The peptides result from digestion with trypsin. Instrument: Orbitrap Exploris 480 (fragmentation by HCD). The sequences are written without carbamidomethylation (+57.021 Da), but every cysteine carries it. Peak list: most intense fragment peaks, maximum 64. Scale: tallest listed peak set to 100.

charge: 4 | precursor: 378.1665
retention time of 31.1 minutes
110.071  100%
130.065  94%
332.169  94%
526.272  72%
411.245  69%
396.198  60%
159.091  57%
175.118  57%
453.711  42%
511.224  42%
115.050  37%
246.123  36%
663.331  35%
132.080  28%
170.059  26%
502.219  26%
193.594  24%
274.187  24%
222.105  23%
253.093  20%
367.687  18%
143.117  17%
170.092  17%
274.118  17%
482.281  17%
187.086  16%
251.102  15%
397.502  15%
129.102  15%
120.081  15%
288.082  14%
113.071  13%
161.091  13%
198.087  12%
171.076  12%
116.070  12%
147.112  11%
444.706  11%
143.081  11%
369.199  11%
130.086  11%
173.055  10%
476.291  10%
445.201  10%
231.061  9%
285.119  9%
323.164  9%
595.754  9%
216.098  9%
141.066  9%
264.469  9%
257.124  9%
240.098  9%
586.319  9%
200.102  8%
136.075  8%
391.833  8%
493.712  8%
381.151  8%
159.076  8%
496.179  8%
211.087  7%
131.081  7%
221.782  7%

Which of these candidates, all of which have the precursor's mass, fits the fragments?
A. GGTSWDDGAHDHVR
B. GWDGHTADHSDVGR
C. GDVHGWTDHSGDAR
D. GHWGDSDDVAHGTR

GGTSWDDGAHDHVR (A).

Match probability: 99%
Annotation:
* 175.12 = y1 +R
* 274.19 = y2 +V
* 411.25 = y3 +H
* 526.27 = y4 +D
* 663.33 = y5 +H
* 332.17 = y5^2+
* 221.78 = y5^3+
* 367.69 = y6^2+ +A
* 396.20 = y7^2+ +G
* 264.47 = y7^3+
* 453.71 = y8^2+ +D
* 511.22 = y9^2+ +D
* 115.05 = b2 +GG
* 216.10 = b3 +T
* 323.16 = y5-18^2+
* 444.71 = y8-18^2+
* 445.20 = y8-17^2+
* 502.22 = y9-18^2+
* 595.75 = y10-17^2+
* 198.09 = b3-18
* 285.12 = b4-18
* 131.08 = internal-GT-28
* 141.07 = internal-GT-18
* 159.08 = internal-GT
* 173.06 = internal-DG
* 231.06 = internal-DD
* 246.12 = internal-SW-28
* 253.09 = internal-HD
* 274.12 = internal-SW
* 288.08 = internal-DDG
* 381.15 = internal-DGAH
* 110.07 = imm(H)
* 159.09 = imm(W)